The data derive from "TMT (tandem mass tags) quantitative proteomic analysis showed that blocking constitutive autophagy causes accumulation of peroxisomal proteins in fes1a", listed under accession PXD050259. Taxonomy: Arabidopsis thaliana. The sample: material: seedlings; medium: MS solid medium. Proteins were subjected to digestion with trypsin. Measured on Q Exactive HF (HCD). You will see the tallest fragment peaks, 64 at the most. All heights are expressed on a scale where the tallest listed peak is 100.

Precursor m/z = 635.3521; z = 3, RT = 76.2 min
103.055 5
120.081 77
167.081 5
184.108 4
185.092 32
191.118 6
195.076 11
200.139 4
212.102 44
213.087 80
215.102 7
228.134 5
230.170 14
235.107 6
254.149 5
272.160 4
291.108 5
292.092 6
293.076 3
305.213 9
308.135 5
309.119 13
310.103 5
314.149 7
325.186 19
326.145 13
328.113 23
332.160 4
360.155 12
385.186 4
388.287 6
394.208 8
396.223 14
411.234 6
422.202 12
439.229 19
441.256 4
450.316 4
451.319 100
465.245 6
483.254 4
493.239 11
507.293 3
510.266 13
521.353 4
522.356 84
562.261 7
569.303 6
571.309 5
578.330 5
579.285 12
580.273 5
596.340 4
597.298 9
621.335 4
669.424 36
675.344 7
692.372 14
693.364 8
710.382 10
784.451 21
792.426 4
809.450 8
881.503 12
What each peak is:
| m/z | ion |
|---|---|
| 451.32 | y1 +K[TMTpro] |
| 522.36 | y2 +A |
| 669.42 | y3 +F |
| 784.45 | y4 +D |
| 881.50 | y5 +P |
| 441.26 | y5++ |
| 212.10 | b2 +NP |
| 326.15 | b3 +N |
| 439.23 | b4 +L |
| 510.27 | b5 +A |
| 597.30 | b6 +S |
| 710.38 | b7 +L |
| 809.45 | b8 +V |
| 195.08 | b2-NH3 |
| 308.14 | b3-H2O |
| 309.12 | b3-NH3 |
| 422.20 | b4-NH3 |
| 493.24 | b5-NH3 |
| 579.29 | b6-H2O |
| 580.27 | b6-NH3 |
| 692.37 | b7-H2O |
| 792.43 | b8-NH3 |
| 184.11 | a2 |
| 411.23 | a4 |
| 569.30 | a6 |
| 185.09 | internal DP-CO |
| 200.14 | internal NL-CO |
| 213.09 | internal DP |
| 215.10 | internal VD |
| 228.13 | internal NL |
| 254.15 | internal LAS-H2O |
| 272.16 | internal LAS |
| 325.19 | internal PNL |
| 328.11 | internal DPD |
| 360.16 | internal PDF |
| 396.22 | internal PNLA |
| 483.25 | internal PNLAS |
| 596.34 | internal PNLASL |
| 120.08 | immonium F |
| 305.21 | intact tag |
Match: NPNLASLVVDPDFAK[TMTpro]
ID confidence: secure, 99%
Runners-up: nothing close
Formula: C80[13C]7H139N19[15N]2O26 | Precursor error: -1.6 ppm | Matched intensity: 85% | Bonds covered: 12 of 14 | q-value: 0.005 | Order not shown by the fragments: N1-P2, V9-D10